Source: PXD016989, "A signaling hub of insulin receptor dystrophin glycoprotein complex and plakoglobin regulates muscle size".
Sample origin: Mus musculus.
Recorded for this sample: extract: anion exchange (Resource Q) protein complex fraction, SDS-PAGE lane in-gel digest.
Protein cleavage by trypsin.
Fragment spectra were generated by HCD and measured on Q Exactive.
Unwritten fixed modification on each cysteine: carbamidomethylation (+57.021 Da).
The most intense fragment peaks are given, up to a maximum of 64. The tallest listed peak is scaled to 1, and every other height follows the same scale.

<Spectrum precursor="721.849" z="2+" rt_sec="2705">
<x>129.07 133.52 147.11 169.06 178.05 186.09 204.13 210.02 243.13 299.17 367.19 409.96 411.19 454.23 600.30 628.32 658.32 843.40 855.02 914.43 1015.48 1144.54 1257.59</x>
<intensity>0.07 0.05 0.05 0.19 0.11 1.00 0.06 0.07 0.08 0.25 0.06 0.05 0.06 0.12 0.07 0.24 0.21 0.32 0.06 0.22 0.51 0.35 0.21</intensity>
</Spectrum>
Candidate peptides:
* GQLETAGQGFSYGK | very high
Modified residues: none | Molecular formula: C63H95N17O22 | Bond coverage: 10 of 13 | Protein's organism: Mus musculus | Cleavage: one end was not made by the enzyme | Order taken from the database: G1-Q2, G7-Q8, G9-F10
Peaks accounted for:
- 129.07: int AG
- 147.11: y1
- 169.06: b2-NH3
- 186.09: b2
- 204.13: y2
- 243.13: int LE
- 299.17: b3
- 367.19: y3
- 411.19: b4-NH3
- 454.23: y4
- 600.30: b6
- 658.32: y6
- 843.40: y8
- 914.43: y9
- 1015.48: y10
- 1257.59: y12